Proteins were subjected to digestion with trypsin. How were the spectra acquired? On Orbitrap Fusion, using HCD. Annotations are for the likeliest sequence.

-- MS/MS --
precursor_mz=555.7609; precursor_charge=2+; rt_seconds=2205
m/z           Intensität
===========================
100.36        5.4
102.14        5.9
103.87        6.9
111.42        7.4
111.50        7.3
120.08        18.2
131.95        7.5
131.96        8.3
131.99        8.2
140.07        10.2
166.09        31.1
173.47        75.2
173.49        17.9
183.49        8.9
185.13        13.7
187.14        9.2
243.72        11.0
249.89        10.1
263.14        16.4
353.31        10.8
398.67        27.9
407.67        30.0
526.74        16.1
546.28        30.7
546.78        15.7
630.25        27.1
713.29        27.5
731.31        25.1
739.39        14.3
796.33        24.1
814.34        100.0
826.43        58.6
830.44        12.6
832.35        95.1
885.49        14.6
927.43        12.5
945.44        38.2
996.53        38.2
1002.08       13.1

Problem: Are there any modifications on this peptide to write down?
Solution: Yes. Modification entry: carbamidomethylation on C2.

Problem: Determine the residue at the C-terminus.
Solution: Phenylalanine, F.

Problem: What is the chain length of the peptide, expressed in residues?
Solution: The peptide is 9 residues long.

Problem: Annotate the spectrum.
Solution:
m/z 166.09: y1
m/z 630.25: b5
m/z 731.31: b6
m/z 832.35: b7
m/z 945.44: b8
m/z 713.29: b6-H2O
m/z 814.34: b7-H2O
m/z 407.67: b7-H2O^2
m/z 927.43: b8-H2O
m/z 120.08: imm. F

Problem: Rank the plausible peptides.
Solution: KC(cam)DPETTLF (prob. 0.98)

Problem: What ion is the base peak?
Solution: Peak at m/z 814.34, assigned b7-H2O: the first 7 residues (KCDPETT), charge 1+ after loss of water.

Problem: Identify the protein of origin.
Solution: Glucose-6-phosphate isomerase (pgi1, B6JWR1), residues 203 to 211.

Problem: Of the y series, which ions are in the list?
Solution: y1.

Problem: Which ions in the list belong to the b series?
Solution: b5, b6, b7 and b8.